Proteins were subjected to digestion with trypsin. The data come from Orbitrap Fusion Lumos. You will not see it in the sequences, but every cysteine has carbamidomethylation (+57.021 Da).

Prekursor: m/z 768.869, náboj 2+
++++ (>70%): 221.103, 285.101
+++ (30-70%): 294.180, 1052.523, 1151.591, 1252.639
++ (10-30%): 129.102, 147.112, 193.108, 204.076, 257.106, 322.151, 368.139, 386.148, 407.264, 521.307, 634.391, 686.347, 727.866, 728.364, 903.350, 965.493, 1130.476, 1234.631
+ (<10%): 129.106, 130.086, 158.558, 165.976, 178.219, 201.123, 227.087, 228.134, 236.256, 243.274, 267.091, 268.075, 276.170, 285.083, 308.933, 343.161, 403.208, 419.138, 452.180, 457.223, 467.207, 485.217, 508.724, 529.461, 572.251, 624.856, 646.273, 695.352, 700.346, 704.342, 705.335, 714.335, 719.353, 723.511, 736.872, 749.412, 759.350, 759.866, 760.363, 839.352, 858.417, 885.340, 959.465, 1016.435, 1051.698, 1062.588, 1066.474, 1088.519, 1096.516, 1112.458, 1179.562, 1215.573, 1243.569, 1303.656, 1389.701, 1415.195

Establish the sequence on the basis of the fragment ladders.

Precursor (2+) at m/z 768.869: neutral mass 1535.723 Da.

Stepping through the y ions from the C-terminus, beginning from water plus a proton (19.018):
y1 147.112: +128.094 = K
y2 294.180: +147.068 = F
y3 407.264: +113.084 = L/I
y4 521.307: +114.043 = N
y5 634.391: +113.084 = L/I
y6 749.412: +115.021 = D
y8 965.493: +216.081 = tentatively D + T, or E + S, order unknown
y9 1052.523: +87.030 = S
y10 1151.591: +99.068 = V
y11 1252.639: +101.048 = T
y12 1389.701: +137.062 = H
Taking the last y ion from MH+ leaves 147.03 = M(+15.99)

b series, read from the N-terminus, beginning at a proton (1.007):
b2 285.101: +284.094 = tentatively H + M(+15.99), order unknown
b3 386.148: +101.047 = T
b4 485.217: +99.069 = V
b5 572.251: +87.034 = S
b(n) 903.350: +331.099 = residues not identified by this step
b(n) 1016.435: +113.085 = L/I
b(n) 1130.476: +114.041 = N
b(n) 1243.569: +113.093 = L/I
Delta (MH+ - H2O - last b): 275.15 = tentatively F + K, order unknown

What the steps support is M(+15.99)HTVS[gap 216.081]DLNLFK; they leave the rest open. Each L may be isoleucine.

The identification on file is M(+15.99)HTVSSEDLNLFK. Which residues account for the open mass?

216.081 = SE (calculated 216.075)
Total: 1535.729 Da calculated, 1535.723 Da from the precursor.

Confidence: firm
Annotated peaks: 129.10 -> y1-H2O, 130.09 -> y1-NH3, 147.11 -> y1, 201.12 -> TV internal, 221.10 -> b2-CH4SO, 228.13 -> LN internal, 257.11 -> a2, 267.09 -> b2-H2O, 276.17 -> y2-H2O, 285.10 -> b2, 294.18 -> y2, 322.15 -> b3-CH4SO, 343.16 -> DLN internal, 368.14 -> b3-H2O, 386.15 -> b3, 407.26 -> y3, 419.14 -> SSED internal, 452.18 -> b8^2, 457.22 -> a4, 467.21 -> b4-H2O, 485.22 -> b4, 508.72 -> b9^2, 521.31 -> y4, 572.25 -> b5, 634.39 -> y5, 686.35 -> y12-H2O^2, 695.35 -> y12^2, 736.87 -> parent-CH4SO^2, 749.41 -> y6, 759.87 -> parent-H2O^2, 760.36 -> parent-NH3^2, 839.35 -> b8-CH4SO, 885.34 -> b8-H2O, 903.35 -> b8, 965.49 -> y8, 1016.44 -> b9, 1052.52 -> y9, 1066.47 -> b10-CH4SO, 1112.46 -> b10-H2O, 1130.48 -> b10, 1151.59 -> y10, 1179.56 -> b11-CH4SO, 1215.57 -> a11, 1234.63 -> y11-H2O, 1243.57 -> b11, 1252.64 -> y11, 1389.70 -> y12